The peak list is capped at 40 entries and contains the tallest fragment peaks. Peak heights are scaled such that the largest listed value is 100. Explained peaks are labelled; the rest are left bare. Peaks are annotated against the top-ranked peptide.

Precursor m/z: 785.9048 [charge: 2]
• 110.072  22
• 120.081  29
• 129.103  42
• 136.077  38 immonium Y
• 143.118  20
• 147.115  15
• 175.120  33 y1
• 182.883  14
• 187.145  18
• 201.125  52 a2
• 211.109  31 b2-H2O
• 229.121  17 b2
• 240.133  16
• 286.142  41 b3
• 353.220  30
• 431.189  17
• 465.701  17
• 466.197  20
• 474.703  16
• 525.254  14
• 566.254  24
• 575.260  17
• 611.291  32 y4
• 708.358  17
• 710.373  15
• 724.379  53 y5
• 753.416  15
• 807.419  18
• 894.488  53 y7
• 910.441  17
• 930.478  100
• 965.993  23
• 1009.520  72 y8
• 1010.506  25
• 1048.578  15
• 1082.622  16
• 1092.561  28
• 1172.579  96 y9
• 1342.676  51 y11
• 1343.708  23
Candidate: EVGLYDGILSWYR
Estimated confidence: 0.99
Other candidates: none
Calculated mass: 1569.7827 Da; Precursor mass error: +7.8 ppm; Explained intensity: 47%; Backbone bonds with an ion: 8 of 12; Source protein: Uncharacterized protein (SAMN02745219_00340, A0A1M6B8E5); Residues: 12-24; Stretches of unproven order: E1-V2, G7-I8, S10-Y12

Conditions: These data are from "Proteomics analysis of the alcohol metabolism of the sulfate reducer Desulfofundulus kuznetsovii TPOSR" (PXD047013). The material is from Desulfofundulus sp. TPOSR. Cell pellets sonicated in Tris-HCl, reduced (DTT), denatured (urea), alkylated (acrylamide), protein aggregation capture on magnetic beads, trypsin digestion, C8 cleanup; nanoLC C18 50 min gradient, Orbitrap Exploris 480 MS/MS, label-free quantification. Sample details: strain: TPOSR (DSM 110707); genome: GCF_011393055.1; material: cells; treatment: lactate (20 mM) as electron donor; time: mid-exponential phase. Proteins were digested with trypsin. Setup: Orbitrap Exploris 480, HCD.